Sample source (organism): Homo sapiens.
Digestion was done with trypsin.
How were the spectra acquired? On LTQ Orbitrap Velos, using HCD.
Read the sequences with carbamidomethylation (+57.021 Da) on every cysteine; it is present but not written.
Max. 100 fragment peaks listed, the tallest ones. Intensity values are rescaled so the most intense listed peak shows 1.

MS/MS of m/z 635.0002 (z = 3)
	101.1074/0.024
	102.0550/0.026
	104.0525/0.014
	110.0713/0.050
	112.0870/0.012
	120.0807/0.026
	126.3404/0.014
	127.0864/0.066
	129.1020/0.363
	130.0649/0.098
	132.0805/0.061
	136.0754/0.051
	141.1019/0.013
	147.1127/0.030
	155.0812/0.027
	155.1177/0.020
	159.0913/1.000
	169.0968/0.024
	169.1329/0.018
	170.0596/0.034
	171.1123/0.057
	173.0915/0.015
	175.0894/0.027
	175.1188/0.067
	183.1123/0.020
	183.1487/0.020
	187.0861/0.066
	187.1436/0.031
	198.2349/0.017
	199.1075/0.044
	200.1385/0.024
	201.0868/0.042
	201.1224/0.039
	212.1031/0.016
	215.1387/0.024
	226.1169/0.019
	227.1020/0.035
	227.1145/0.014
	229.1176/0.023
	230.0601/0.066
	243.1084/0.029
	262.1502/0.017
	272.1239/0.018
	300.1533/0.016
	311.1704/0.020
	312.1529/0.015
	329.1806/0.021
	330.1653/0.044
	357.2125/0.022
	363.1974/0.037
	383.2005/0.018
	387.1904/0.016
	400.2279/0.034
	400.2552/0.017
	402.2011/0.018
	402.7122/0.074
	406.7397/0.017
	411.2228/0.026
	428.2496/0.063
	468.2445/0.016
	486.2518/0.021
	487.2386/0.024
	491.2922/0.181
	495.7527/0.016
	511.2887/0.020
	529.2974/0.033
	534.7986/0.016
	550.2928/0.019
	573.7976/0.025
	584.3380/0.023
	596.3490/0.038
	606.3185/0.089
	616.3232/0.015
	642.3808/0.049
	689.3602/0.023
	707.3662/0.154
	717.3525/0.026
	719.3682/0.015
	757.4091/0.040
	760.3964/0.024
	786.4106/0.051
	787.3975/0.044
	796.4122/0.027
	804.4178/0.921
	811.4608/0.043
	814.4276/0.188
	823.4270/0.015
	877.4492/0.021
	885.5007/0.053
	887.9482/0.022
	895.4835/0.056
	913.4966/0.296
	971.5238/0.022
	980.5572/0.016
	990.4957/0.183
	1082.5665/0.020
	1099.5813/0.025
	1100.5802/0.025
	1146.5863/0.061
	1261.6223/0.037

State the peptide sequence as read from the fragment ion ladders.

Given a precursor m/z of 635.0002 and a charge of 3+, the neutral mass equals 1901.979 Da.

The y ladder begins at 19.018 (water plus a proton) and is read from the C-terminus:
y1 175.1188: +156.1010 = R
y2 262.1502: +87.0314 = S
y3 363.1974: +101.0472 = T
y4 491.2922: +128.0948 = K
y5 606.3185: +115.0263 = D
y6 707.3662: +101.0477 = T
y7 804.4178: +97.0516 = P
y8 990.4957: +186.0779 = W
y? 1146.5863: +156.0906 = a gap (could be R, or G + V, in either order)
y? 1261.6223: +115.0360 = D
Remaining mass between the last y ion and MH+: 641.36 = a gap that this step does not resolve

b series | from N-terminus | start H+ (1.007):
b2 200.1385: +199.1312 = a gap (could be A + K, in either order)
b3 329.1806: +129.0421 = E
b4 428.2496: +99.0690 = V
b5 529.2974: +101.0478 = T
b6 642.3808: +113.0834 = L/I
b7 757.4091: +115.0283 = D
b8 814.4276: +57.0185 = G
b9 913.4966: +99.0690 = V
b10 1099.5813: +186.0847 = W

The steps fix [gap 199.1312]EVTLDGVWPTDKTSR, where a mass stands for residues that they leave open. Each L may be isoleucine.

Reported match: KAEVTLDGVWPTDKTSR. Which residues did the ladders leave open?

199.1312 = KA (calculated 199.132)
Whole peptide: calculated 1901.985 Da, measured 1901.979.

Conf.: 99%
Peak assignments: a1 = 101.11; imm(E) = 102.06; imm(R-17) = 112.09; imm(W) = 159.09; int(PT-28) = 171.11; int(AE-28) = 173.09; y1 = 175.12; b2-17 = 183.11; int(TL-28) = 187.14; int(PT) = 199.11; b2 = 200.14; int(AE) = 201.09; int(VT) = 201.12; int(TL) = 215.14; int(EV) = 229.12; y2 = 262.15; int(DGV) = 272.12; int(AEV) = 300.15; b3-18 = 311.17; b3-17 = 312.15; b3 = 329.18; int(EVT) = 330.17; y3 = 363.20; a4 = 400.26; y7^2 = 402.71; b4-17 = 411.22; b4 = 428.25; y8-17^2 = 487.24; y4 = 491.29; y8^2 = 495.75; b5-18 = 511.29; b5 = 529.30; b10^2 = 550.29; y10^2 = 573.80; y5 = 606.32; b6 = 642.38; y6-18 = 689.36; y6 = 707.37; b7 = 757.41; y7-18 = 786.41; y7-17 = 787.40; b8-18 = 796.41; y7 = 804.42; b8 = 814.43; a9 = 885.50; y16^2 = 887.95; b9-18 = 895.48; b9 = 913.50; y8 = 990.50; b10 = 1099.58; b10 iso1 = 1100.58; y10 = 1146.59; y11 = 1261.62